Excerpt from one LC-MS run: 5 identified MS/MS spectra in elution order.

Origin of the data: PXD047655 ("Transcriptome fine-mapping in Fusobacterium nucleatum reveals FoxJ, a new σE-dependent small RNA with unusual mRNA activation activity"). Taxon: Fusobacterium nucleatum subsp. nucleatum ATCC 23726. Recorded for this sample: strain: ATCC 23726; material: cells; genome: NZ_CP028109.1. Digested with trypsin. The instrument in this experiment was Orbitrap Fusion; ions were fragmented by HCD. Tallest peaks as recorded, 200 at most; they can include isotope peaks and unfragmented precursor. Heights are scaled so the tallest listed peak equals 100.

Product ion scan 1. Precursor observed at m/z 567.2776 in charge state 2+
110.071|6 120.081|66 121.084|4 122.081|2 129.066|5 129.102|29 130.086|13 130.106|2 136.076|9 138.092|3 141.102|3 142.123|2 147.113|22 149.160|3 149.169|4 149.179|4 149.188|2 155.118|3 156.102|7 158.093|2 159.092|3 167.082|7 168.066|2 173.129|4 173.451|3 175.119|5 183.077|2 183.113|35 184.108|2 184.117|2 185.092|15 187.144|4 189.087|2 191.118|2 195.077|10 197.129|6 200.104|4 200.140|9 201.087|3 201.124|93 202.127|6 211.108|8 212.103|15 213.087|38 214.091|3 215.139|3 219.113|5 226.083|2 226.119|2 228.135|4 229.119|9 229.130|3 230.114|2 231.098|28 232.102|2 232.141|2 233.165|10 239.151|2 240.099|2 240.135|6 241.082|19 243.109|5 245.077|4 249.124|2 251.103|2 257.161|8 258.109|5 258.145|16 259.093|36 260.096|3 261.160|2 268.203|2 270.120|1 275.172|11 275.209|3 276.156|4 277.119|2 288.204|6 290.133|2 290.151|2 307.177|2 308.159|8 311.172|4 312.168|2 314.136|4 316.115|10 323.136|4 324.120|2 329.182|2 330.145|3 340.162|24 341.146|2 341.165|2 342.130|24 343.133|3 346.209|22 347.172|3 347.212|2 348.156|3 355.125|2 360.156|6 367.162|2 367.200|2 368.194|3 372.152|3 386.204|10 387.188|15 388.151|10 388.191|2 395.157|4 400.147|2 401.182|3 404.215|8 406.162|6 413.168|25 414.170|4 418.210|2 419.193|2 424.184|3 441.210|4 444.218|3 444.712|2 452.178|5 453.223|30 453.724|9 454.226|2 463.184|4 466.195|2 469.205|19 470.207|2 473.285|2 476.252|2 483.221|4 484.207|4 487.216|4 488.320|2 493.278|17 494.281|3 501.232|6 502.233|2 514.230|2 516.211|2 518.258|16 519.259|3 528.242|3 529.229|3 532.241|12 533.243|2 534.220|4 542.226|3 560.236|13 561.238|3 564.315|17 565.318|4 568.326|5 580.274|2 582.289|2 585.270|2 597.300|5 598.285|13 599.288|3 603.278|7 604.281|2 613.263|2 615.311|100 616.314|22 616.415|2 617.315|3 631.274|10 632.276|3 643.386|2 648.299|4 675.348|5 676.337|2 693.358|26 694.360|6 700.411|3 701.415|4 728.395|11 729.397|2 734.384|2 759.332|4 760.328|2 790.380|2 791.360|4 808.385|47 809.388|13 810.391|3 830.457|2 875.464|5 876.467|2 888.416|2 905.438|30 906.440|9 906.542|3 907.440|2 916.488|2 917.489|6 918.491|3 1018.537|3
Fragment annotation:
- Imm-F, 120.081
- Imm-F M+1, 121.084
- y1-H2O, 129.102
- y1-NH3, 130.086
- y1-H2O M+1, 130.106
- y1, 147.113
- a2, 201.124
- a2 M+1, 202.127
- b2-H2O, 211.108
- b2, 229.119
- y2-H2O, 257.161
- y2-NH3, 258.145
- y2, 275.172
- int AFA, 290.151
- b3-H2O, 308.159
- int DEA, 316.115
- int PDE-H2O, 324.120
- y3-NH3, 329.182
- int EAF-H2O, 330.145
- int PDE, 342.130
- int PDE M+1, 343.133
- y3, 346.209
- int FAQ, 347.172
- y3 M+1, 347.212
- int EAF, 348.156
- int PDEA, 413.168
- int PDEA M+1, 414.170
- int AFAQ, 418.210
- int EAFA, 419.193
- y8-H2O 2+, 444.218
- y8-NH3 2+, 444.712
- y8 2+, 453.223
- y8 2+ M+1, 453.724
- y8 2+ M+2, 454.226
- int DEAF, 463.184
- y4-NH3, 476.252
- y4, 493.278
- y4 M+1, 494.281
- int PDEAF, 560.236
- int PDEAF M+1, 561.238
- y5, 564.315
- y5 M+1, 565.318
- int PDEAFA, 631.274
- int PDEAFA M+1, 632.276
- y6-H2O, 675.348
- y6-NH3, 676.337
- y6, 693.358
- y6 M+1, 694.360
- y7-H2O, 790.380
- y7-NH3, 791.360
- y7, 808.385
- y7 M+1, 809.388
- y7 M+2, 810.391
- y8-NH3, 888.416
- y8, 905.438
- y8 M+1, 906.440
- y8 M+2, 907.440
Matches:
1) EVPDEAFAQK (prob. 99%)
PTMs: none | Molecular formula: C50H76N12O18 | Explained intensity: 44% | Cleavages seen: 8 of 9

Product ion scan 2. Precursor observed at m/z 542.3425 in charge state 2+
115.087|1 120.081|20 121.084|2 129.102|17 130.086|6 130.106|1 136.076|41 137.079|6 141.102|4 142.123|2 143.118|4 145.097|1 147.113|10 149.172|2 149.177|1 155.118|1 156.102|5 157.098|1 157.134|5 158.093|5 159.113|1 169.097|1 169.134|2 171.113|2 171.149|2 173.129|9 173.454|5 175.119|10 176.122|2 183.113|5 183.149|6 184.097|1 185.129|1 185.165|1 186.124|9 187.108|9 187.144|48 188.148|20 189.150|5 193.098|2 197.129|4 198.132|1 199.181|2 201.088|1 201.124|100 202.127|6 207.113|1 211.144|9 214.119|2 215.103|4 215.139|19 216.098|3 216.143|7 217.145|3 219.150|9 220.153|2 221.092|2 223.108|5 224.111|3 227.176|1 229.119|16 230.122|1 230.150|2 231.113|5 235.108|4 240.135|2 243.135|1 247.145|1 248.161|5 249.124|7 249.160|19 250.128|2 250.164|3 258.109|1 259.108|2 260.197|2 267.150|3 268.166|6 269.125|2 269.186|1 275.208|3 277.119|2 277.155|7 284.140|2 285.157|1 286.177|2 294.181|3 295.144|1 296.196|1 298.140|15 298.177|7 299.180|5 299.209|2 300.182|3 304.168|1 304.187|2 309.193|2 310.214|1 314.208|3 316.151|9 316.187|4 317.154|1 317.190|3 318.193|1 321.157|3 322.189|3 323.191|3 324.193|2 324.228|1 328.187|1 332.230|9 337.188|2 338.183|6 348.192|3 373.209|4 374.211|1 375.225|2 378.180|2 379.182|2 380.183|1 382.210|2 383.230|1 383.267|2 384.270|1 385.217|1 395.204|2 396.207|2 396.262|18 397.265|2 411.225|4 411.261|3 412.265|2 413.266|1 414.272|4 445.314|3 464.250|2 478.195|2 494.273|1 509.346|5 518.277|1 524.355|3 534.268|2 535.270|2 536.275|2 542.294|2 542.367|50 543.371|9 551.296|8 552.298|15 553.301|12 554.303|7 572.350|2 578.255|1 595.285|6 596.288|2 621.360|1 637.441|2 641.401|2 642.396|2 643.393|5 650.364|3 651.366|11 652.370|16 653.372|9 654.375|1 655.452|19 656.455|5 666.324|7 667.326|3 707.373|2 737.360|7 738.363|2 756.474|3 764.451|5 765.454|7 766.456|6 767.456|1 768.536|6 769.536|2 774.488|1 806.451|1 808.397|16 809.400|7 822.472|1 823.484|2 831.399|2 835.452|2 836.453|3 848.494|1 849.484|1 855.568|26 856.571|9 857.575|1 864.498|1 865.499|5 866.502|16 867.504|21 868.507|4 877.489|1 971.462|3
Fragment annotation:
- y1-H2O, 129.102
- y1-NH3, 130.086
- y1-H2O M+1, 130.106
- y1, 147.113
- a2, 201.124
- a2 M+1, 202.127
- b2, 229.119
- b2 M+1, 230.122
- int PLG, 268.166
- y2, 275.208
- int ISI-H2O, 296.196
- b3-H2O, 298.140
- int LGK, 299.209
- int ISI, 314.208
- b3, 316.151
- b3 M+1, 317.154
- int ILP, 324.228
- y3, 332.230
- int PLGK, 396.262
- int PLGK M+1, 397.265
- b4-H2O, 411.225
- int SILP, 411.261
- int SILP M+1, 412.265
- y4, 445.314
- b6-H2O, 621.360
- y6, 655.452
- y6 M+1, 656.455
- y7, 768.536
- y7 M+1, 769.536
- y8, 855.568
- y8 M+1, 856.571
- y8 M+2, 857.575
Matches:
1) DISILPLGKK (prob. 99%)
PTMs: none | Molecular formula: C50H90N12O14 | Explained intensity: 28% | Cleavages seen: 7 of 9

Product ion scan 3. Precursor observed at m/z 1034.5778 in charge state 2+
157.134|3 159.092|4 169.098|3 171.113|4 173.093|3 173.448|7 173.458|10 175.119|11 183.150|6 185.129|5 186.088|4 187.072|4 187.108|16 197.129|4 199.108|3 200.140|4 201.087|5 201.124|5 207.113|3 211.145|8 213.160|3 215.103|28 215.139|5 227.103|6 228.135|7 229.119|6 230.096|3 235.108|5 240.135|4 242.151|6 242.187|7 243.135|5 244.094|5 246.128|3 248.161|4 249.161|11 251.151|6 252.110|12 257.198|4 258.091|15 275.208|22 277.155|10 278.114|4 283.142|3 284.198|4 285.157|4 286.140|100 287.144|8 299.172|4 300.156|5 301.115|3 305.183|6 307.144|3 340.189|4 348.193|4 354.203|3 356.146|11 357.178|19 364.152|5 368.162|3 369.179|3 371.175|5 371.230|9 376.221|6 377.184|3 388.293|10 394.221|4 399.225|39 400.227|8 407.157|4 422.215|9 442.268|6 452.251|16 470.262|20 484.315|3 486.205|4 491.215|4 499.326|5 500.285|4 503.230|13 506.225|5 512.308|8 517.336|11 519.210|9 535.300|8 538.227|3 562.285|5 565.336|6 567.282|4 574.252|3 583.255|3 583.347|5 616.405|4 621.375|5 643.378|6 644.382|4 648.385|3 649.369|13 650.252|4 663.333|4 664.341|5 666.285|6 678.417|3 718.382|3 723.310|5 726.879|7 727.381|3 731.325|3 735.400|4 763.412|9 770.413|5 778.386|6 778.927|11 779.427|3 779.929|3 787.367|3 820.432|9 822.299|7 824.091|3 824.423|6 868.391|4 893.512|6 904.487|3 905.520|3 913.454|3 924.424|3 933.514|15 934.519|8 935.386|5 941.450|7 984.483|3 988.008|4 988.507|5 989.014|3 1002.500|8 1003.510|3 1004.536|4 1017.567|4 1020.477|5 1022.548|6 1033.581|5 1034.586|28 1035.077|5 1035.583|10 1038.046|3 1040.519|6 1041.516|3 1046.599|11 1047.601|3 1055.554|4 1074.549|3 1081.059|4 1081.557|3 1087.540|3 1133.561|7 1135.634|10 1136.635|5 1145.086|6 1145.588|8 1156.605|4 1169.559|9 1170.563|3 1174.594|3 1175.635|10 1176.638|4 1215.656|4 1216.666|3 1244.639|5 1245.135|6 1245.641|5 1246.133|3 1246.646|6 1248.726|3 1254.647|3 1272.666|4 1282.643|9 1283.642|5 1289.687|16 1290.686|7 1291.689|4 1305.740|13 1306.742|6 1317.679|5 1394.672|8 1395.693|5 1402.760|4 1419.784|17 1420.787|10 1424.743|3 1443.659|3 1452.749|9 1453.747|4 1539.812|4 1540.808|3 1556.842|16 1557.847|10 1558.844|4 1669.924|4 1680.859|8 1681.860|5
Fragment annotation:
- int AL-CO, 157.134
- int VA, 171.113
- int AL, 185.129
- a2, 187.108
- int VE-CO, 201.124
- b2, 215.103
- int IE-CO, 215.139
- int VE, 229.119
- int IK, 242.187
- int IE, 243.135
- int EN, 244.094
- int IH, 251.151
- int HN, 252.110
- y2-H2O, 257.198
- y2, 275.208
- int NY, 278.114
- int VAL, 284.198
- int NGI, 285.157
- b3, 286.140
- b3 M+1, 287.144
- int IEN, 357.178
- a4, 371.230
- int NYV, 377.184
- y3, 388.293
- b4, 399.225
- b4 M+1, 400.227
- int ENY, 407.157
- int IHNG, 422.215
- int IIEN, 470.262
- a5, 484.315
- y4-H2O, 499.326
- int ENYV, 506.225
- b5, 512.308
- y4, 517.336
- y5, 616.405
- a6, 621.375
- b6, 649.369
- b13 2+, 726.879
- b13 2+ M+1, 727.381
- b7, 763.412
- y13-NH3 2+, 770.413
- y13 2+, 778.927
- y13 2+ M+1, 779.427
- y13 2+ M+2, 779.929
- b8, 820.432
- y7, 893.512
- a9, 905.520
- b9, 933.514
- b9 M+1, 934.519
- y8-H2O, 1004.536
- y8, 1022.548
- b10, 1046.599
- b10 M+1, 1047.601
- y9, 1135.634
- y9 M+1, 1136.635
- b11, 1175.635
- b11 M+1, 1176.638
- y10, 1248.726
- b12-NH3, 1272.666
- b12, 1289.687
- b12 M+1, 1290.686
- b12 M+2, 1291.689
- y11, 1305.740
- y11 M+1, 1306.742
- y12-NH3, 1402.760
- y12, 1419.784
- y12 M+1, 1420.787
- b13, 1452.749
- b13 M+1, 1453.747
- y13-NH3, 1539.812
- y13-NH3 M+1, 1540.808
- y13, 1556.842
- y13 M+1, 1557.847
- y13 M+2, 1558.844
- y14, 1669.924
- b15, 1680.859
- b15 M+1, 1681.860
Matches:
1) DVALIHNGIIENYVEIKK (prob. 99%)
PTMs: none | Molecular formula: C94H154N24O28 | Explained intensity: 53% | Cleavages seen: 15 of 17

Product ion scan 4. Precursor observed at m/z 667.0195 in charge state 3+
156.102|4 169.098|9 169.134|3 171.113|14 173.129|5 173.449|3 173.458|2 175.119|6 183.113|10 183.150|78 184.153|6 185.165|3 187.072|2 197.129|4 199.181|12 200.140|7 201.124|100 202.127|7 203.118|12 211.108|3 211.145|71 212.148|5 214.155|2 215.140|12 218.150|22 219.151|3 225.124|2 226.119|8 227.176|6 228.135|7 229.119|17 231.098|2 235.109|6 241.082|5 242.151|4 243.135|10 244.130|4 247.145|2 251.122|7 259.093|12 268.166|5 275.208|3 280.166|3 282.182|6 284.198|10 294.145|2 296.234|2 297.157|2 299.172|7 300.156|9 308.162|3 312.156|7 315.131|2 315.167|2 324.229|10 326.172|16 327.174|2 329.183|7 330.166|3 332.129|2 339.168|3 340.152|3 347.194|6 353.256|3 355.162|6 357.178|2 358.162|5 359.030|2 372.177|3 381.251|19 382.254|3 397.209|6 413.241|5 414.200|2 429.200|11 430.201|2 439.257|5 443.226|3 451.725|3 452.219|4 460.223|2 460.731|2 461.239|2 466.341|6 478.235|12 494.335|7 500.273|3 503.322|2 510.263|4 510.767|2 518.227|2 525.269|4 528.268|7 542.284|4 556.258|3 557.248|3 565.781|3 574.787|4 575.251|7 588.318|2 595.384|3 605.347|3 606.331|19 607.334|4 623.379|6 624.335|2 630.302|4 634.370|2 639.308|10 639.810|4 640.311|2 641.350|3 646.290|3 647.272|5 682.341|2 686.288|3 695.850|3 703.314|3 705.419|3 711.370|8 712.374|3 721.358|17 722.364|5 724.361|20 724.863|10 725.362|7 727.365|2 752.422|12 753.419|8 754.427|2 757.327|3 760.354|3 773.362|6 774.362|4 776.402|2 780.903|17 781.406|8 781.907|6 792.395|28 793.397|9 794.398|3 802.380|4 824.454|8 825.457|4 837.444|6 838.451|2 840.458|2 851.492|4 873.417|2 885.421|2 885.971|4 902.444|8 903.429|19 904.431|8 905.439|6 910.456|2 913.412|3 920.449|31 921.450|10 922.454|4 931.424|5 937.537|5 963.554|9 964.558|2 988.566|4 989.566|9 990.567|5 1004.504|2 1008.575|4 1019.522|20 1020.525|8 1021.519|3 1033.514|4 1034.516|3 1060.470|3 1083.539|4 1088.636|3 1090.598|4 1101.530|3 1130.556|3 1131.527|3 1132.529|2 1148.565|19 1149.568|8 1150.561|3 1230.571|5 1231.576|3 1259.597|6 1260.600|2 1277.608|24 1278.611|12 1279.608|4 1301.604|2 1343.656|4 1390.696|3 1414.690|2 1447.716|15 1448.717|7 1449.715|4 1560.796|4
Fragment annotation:
- int IG, 171.113
- int LP-CO, 183.150
- int LP-CO M+1, 184.153
- int AD, 187.072
- int LI-CO, 199.181
- y2-H2O, 200.140
- a2, 201.124
- a2 M+1, 202.127
- b2-H2O, 211.108
- int LP, 211.145
- int LP M+1, 212.148
- int IE-CO, 215.140
- y2, 218.150
- y2 M+1, 219.151
- int IE-H2O, 225.124
- int LI, 227.176
- int VQ, 228.135
- b2, 229.119
- int EE-CO, 231.098
- int EE-H2O, 241.082
- int IE, 243.135
- int DK, 244.130
- int EE, 259.093
- int LIG, 284.198
- int VQA, 299.172
- int GIE, 300.156
- b3-H2O, 308.162
- int QAD, 315.131
- int ADK, 315.167
- int LPL, 324.229
- b3, 326.172
- b3 M+1, 327.174
- y3-H2O, 329.183
- y3-NH3, 330.166
- int MEA, 332.129
- int EVQ-H2O, 339.168
- int EEV-H2O, 340.152
- y3, 347.194
- int EVQ, 357.178
- int EEV, 358.162
- int IEE, 372.177
- int PLIG, 381.251
- int PLIG M+1, 382.254
- int IGIE, 413.241
- int VQAD, 414.200
- int GIEE, 429.200
- int GIEE M+1, 430.201
- b4, 439.257
- int QADK, 443.226
- y8-H2O 2+, 451.725
- y8-NH3 2+, 452.219
- y4-H2O, 460.223
- y8 2+, 460.731
- y4, 478.235
- int PLIGI, 494.335
- y9 2+, 510.263
- y9 2+ M+1, 510.767
- y10-H2O 2+, 565.781
- y10 2+, 574.787
- y5-H2O, 588.318
- y5, 606.331
- y5 M+1, 607.334
- y11-H2O 2+, 630.302
- y11 2+, 639.308
- y11 2+ M+1, 639.810
- y11 2+ M+2, 640.311
- y12 2+, 695.850
- y6, 721.358
- y6 M+1, 722.364
- y13 2+, 724.361
- y13 2+ M+1, 724.863
- y13 2+ M+2, 725.362
- y14 2+, 780.903
- y14 2+ M+1, 781.406
- y14 2+ M+2, 781.907
- y7, 792.395
- y7 M+1, 793.397
- y7 M+2, 794.398
- y15 2+, 837.444
- b8, 851.492
- y16 2+, 885.971
- y8-H2O, 902.444
- y8-NH3, 903.429
- y8-NH3 M+1, 904.431
- y8-NH3 M+2, 905.439
- y8, 920.449
- y8 M+1, 921.450
- y8 M+2, 922.454
- y9, 1019.522
- y9 M+1, 1020.525
- y10-H2O, 1130.556
- y10, 1148.565
- y10 M+1, 1149.568
- y11-H2O, 1259.597
- y11-H2O M+1, 1260.600
- y11, 1277.608
- y11 M+1, 1278.611
- y11 M+2, 1279.608
- y12, 1390.696
- y13, 1447.716
- y13 M+1, 1448.717
- y13 M+2, 1449.715
- y14, 1560.796
Matches:
1) DLPLIGIEEVQADKMEAK (prob. 99%)
PTMs: none | Molecular formula: C87H147N21O30S | Explained intensity: 72% | Cleavages seen: 15 of 17
Apparently also in the isolation window: DLPAILSVGASYK [z=2] - b4 397.209, y5 525.269, b6 623.379, y6 624.335, y7 711.370, y8 824.454, b10 937.537, y10 1008.575

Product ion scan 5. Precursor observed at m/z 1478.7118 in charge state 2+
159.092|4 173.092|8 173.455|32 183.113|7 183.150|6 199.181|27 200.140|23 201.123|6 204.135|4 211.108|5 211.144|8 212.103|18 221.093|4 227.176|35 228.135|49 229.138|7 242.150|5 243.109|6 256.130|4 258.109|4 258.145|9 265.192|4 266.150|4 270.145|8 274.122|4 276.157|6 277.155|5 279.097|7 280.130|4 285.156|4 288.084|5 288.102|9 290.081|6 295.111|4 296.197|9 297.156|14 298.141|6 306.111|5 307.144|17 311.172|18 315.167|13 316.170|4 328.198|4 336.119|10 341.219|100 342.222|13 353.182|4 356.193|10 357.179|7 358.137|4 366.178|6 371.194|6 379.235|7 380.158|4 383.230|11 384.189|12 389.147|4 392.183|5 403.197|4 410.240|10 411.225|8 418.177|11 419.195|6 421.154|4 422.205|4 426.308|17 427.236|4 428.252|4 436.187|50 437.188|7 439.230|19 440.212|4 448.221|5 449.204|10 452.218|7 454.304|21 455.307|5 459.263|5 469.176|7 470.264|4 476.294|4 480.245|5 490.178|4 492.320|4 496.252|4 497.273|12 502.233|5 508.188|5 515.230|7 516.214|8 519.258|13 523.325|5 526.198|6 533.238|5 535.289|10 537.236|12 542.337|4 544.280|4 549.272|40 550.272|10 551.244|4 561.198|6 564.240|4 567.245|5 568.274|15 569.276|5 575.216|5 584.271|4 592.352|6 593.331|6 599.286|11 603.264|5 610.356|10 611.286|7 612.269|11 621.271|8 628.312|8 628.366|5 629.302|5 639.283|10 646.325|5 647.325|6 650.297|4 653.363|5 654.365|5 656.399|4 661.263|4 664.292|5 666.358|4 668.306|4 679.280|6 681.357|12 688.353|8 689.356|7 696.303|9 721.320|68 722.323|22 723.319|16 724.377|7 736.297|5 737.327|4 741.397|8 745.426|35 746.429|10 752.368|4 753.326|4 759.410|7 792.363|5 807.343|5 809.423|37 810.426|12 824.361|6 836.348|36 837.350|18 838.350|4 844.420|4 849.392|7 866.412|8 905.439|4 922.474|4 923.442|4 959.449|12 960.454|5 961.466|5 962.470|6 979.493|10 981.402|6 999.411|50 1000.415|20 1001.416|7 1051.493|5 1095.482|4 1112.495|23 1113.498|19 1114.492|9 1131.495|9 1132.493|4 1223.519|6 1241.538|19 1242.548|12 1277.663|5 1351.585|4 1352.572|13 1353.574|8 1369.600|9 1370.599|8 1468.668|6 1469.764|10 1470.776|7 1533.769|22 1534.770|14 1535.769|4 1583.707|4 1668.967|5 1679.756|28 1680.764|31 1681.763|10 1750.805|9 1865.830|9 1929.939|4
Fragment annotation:
- int IS-H2O, 183.113
- a2, 199.181
- int IN-CO, 200.140
- int IS, 201.123
- int PN, 212.103
- int YG, 221.093
- b2, 227.176
- int IN, 228.135
- int IN M+1, 229.138
- int QE, 258.109
- y2-H2O, 258.145
- int LC[Carbamidomethyl], 274.122
- y2, 276.157
- int LY, 277.155
- int YD, 279.097
- int GIN, 285.156
- int DGD, 288.084
- int SSM-H2O, 288.102
- int C[Carbamidomethyl]E, 290.081
- int MY, 295.111
- int NIS-H2O, 297.156
- int SSM, 306.111
- int PNV, 311.172
- int NIS, 315.167
- int NIS M+1, 316.170
- int YDG, 336.119
- b3, 341.219
- b3 M+1, 342.222
- int QEL-H2O, 353.182
- int GINA, 356.193
- int VQE, 357.179
- int QEL, 371.194
- int DLC[Carbamidomethyl], 389.147
- int LYD, 392.183
- y3-H2O, 418.177
- int ISSM, 419.195
- a4, 426.308
- int INIS, 428.252
- y3, 436.187
- y3 M+1, 437.188
- int PNVQ, 439.230
- int YGIN, 448.221
- int LYDG, 449.204
- b4, 454.304
- b4 M+1, 455.307
- int SSMY, 469.176
- int VQEL, 470.264
- b5-H2O, 523.325
- y4, 549.272
- y4 M+1, 550.272
- int PNVQE, 568.274
- int PNVQE M+1, 569.276
- b6-H2O, 610.356
- b6, 628.366
- y5, 664.292
- int PNVQEL, 681.357
- y6, 721.320
- y6 M+1, 722.323
- b7-H2O, 741.397
- b7, 759.410
- y7, 836.348
- y7 M+1, 837.350
- y7 M+2, 838.350
- b8-NH3, 905.439
- b8, 922.474
- b9-NH3, 962.470
- b9, 979.493
- y8-H2O, 981.402
- y8, 999.411
- y8 M+1, 1000.415
- y8 M+2, 1001.416
- y9, 1112.495
- y9 M+1, 1113.498
- y9 M+2, 1114.492
- y10-H2O, 1223.519
- y10, 1241.538
- y10 M+1, 1242.548
- b12, 1277.663
- y11-H2O, 1351.585
- y11-NH3, 1352.572
- y11-NH3 M+1, 1353.574
- y11, 1369.600
- y11 M+1, 1370.599
- y12, 1468.668
- y14, 1679.756
- y14 M+1, 1680.764
- y14 M+2, 1681.763
- y15, 1750.805
Matches:
1) IINISSMYGINAPNVQELYDGDLC[Carbamidomethyl]EK (prob. 99%)
PTMs: carbamidomethylation on C24 | Molecular formula: C128H202N32O44S2 | Explained intensity: 60% | Cleavages seen: 20 of 25